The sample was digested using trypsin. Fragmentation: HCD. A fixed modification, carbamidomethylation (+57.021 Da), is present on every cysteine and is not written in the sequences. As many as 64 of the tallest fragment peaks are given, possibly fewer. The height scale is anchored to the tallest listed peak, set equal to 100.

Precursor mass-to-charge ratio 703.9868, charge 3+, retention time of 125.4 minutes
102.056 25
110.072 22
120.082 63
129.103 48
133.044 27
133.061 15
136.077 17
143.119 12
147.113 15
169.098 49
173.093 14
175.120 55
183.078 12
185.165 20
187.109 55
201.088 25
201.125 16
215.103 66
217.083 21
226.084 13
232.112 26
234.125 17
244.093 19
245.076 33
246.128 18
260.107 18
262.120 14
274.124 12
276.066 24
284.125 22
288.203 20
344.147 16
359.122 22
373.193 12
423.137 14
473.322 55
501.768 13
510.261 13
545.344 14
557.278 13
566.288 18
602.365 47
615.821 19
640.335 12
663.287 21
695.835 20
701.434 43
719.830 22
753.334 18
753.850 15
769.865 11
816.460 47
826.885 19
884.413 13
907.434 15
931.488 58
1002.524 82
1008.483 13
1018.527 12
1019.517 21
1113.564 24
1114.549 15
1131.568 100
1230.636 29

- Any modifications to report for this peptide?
  No.

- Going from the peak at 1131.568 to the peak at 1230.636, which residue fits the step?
  Subtraction gives 99.068, which matches the residue mass of valine (V) (99.068).

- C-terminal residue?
  That is arginine (R).

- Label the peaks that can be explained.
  {"175.120": "y1", "288.203": "y2", "473.322": "y4", "602.365": "y5", "701.434": "y6", "816.460": "y7", "931.488": "y8", "1002.524": "y9", "501.768": "y9++", "1131.568": "y10", "566.288": "y10++", "1230.636": "y11", "615.821": "y11++", "695.835": "y12++", "826.885": "y14++", "215.103": "b2", "344.147": "b3", "1113.564": "y10-H2O", "1114.549": "y10-NH3", "557.278": "y10-H2O++", "187.109": "a2", "173.093": "int. EA-CO", "183.078": "int. EA-H2O", "201.088": "int. EA", "217.083": "int. DE-CO", "226.084": "int. EN-H2O", "232.112": "int. CV-CO", "234.125": "int. NF-CO", "244.093": "int. EN", "245.076": "int. DE", "260.107": "int. CV", "262.120": "int. NF", "276.066": "int. DC", "359.122": "int. DEN", "423.137": "int. FDC", "102.056": "E immonium", "120.082": "F immonium", "133.044": "C(cam) immonium"}

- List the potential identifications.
    VDENFDCVEADDVEGKIR | very strong, 99%

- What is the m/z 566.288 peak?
  m/z 566.288 is identified as y10++, representing the last 10 residues (EADDVEGKIR), charge 2+.

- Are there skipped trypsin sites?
  1: after K16.